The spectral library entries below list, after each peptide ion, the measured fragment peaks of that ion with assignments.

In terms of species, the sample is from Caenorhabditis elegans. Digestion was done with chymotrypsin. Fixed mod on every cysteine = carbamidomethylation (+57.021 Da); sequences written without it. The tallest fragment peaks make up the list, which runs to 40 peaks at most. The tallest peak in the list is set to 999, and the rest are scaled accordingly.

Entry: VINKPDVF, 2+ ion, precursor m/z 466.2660
120.081 300 imm. F
122.081 37
129.103 260
132.102 41
166.087 355 y1
184.108 32
185.165 999 a2
198.124 48
209.093 130
213.087 467 int. PD
213.160 159 b2
225.135 44
226.119 232
228.135 61 int. IN
243.146 241 int. NK
265.155 124 y2
280.167 39
284.161 67
312.156 651 int. PDV
323.172 41
327.203 44 b3
339.203 29
395.230 51
440.251 95 int. KPDV
450.235 45
455.225 94 int. NKPD
459.224 48 y4-H2O
468.246 49
477.235 628 y4
526.299 90
537.268 100
554.294 145
568.311 31
582.290 34
605.331 140 y5
615.315 34
650.353 32 b6-NH3
667.378 120 b6
719.373 157 y6
832.457 48 y7
Confidence in the match: 99%

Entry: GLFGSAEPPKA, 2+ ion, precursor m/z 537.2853
110.071 24
120.081 421 imm. F
129.102 85
143.118 269 a2
159.076 16 int. SA
171.113 90 b2
177.102 39 int. FG-CO
195.113 16 int. PP
200.139 15 y2-H2O
205.097 64 int. FG
213.087 33
215.139 23
218.150 48 y2
226.155 94 int. PK
227.103 16 int. EP
270.109 17
273.160 25
274.119 23 int. FGS-H2O
292.129 24 int. FGS
315.203 136 y3
318.181 18 b3
323.208 177 int. PPK
327.130 15
341.182 15 y7-H2O++
394.162 31
412.256 999 y4
442.195 16
474.200 18
484.289 71
523.288 53 y5-H2O
541.299 29 y5
612.336 31 y6
644.307 17 b7-H2O
652.415 64
680.410 40
699.369 92 y7
738.379 44 y8-H2O
756.389 262 y8
885.448 19 y9-H2O
903.458 101 y9
Confidence in the match: 99%

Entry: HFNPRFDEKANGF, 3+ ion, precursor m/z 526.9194
157.098 208
166.087 466 y1
177.103 155
182.081 185
209.092 221
223.108 267 y2
226.119 215
240.135 999
243.146 195
257.140 564 a2
277.119 209
285.135 520 b2
356.230 198
371.230 314
381.167 279 b3-H2O
396.225 245
414.236 872
423.223 212
499.325 321
509.309 646
534.256 247
777.369 277
812.417 207
887.435 201
906.409 181
914.428 367 b7
1034.504 233
1060.497 371
1087.533 266
1171.566 301 b9
1224.591 524 b10-H2O
1242.602 356 b10
1259.592 227
1277.593 177 y11-NH3
1294.618 202 y11
1397.662 301
1414.656 175
1424.662 231 y12-NH3
1441.686 204 y12
1561.726 241
Confidence in the match: 99%

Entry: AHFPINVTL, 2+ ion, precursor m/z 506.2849
110.071 40 imm. H
120.081 34 imm. F
122.081 74
129.102 45
132.102 198 y1
136.087 34
173.129 66 int. VT-CO
181.109 66 a2
183.149 36 int. PI-CO
186.124 33
187.144 121
192.077 91
201.124 58 int. VT
209.104 632 b2
211.144 69 int. PI
215.139 93 y2-H2O
228.135 51 int. IN
233.150 512 y2
245.128 40 int. FP
285.135 50 int. HF
325.188 256 int. PIN
338.163 39 b3-H2O
340.679 49 b6++
356.172 999 b3
358.214 45 int. FPI
396.261 66
410.183 204
424.256 133 int. PINV
453.225 95 b4
472.256 158 int. FPIN
495.293 39
538.314 196 a5
543.332 36
566.310 242 b5
571.324 99
632.353 80
652.358 94 a6
680.352 658 b6
751.427 73 a7
779.421 217 b7
Confidence in the match: 99%